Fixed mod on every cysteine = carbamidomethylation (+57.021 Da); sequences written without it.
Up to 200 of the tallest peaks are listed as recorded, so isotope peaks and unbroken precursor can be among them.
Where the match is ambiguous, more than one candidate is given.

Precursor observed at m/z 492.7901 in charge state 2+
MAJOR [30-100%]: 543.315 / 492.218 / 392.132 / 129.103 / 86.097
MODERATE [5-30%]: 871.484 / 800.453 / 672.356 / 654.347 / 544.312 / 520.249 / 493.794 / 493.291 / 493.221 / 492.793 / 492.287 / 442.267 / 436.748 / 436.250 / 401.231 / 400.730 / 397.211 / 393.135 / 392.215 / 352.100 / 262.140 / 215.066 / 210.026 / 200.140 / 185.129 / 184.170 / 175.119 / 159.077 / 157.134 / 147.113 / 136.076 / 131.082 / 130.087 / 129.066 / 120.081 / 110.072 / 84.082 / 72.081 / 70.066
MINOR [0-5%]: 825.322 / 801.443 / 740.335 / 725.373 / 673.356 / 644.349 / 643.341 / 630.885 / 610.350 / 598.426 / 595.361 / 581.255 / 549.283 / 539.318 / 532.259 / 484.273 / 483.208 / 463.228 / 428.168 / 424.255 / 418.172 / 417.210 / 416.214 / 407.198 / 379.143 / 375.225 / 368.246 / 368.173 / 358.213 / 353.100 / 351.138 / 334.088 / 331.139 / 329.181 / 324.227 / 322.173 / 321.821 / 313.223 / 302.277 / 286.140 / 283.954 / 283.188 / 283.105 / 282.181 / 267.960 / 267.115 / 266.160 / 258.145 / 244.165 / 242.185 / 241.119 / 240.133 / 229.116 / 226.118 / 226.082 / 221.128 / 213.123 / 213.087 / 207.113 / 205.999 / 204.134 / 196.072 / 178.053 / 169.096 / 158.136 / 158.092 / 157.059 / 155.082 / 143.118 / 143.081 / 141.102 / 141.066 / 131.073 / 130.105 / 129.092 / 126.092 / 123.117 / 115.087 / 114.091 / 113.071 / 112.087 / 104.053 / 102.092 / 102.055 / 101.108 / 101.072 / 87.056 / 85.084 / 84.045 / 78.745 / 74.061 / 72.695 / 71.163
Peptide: LAKEPALDK
Match probability: 0.99
Could also be: nothing close
Backbone bonds with an ion: 8 of 8 | From protein: MsrB domain-containing protein (Esi_0515_0006, D7G3N8) | Residues: 37-45 | Organism: Ectocarpus siliculosus
Fragment ions:
70.066,immonium P
84.045,immonium E-H2O
84.082,immonium K-NH3
85.084,immonium K-NH3 iso1
86.097,immonium L/I
101.108,immonium K
102.055,immonium E
129.103,y1-H2O
130.087,y1-NH3
130.105,y1-H2O iso1
147.113,y1
157.134,a2
158.136,a2 iso1
185.129,b2
213.123,b4-NH3++
262.140,y2
282.181,int PAL
313.223,b3
329.181,int AKE
375.225,y3
392.215,y7-NH3++
397.211,int PALD
400.730,y7++
401.231,y7++ iso1
424.255,b4-H2O
436.250,y8++
436.748,y8++ iso1
442.267,b4
484.273,precursor-NH3++
492.793,precursor++
493.291,precursor++ iso1
493.794,precursor++ iso2
539.318,b5
543.315,y5
610.350,b6
654.347,y6-H2O
672.356,y6
673.356,y6 iso1
800.453,y7
871.484,y8

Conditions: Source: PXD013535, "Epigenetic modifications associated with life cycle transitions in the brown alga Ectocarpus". Species: Ectocarpus siliculosus. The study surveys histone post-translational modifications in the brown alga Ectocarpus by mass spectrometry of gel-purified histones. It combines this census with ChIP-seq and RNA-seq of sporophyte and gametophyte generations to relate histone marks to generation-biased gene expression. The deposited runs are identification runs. The protease here was trypsin. MS2 spectra: HCD, acquired on Q Exactive HF-X.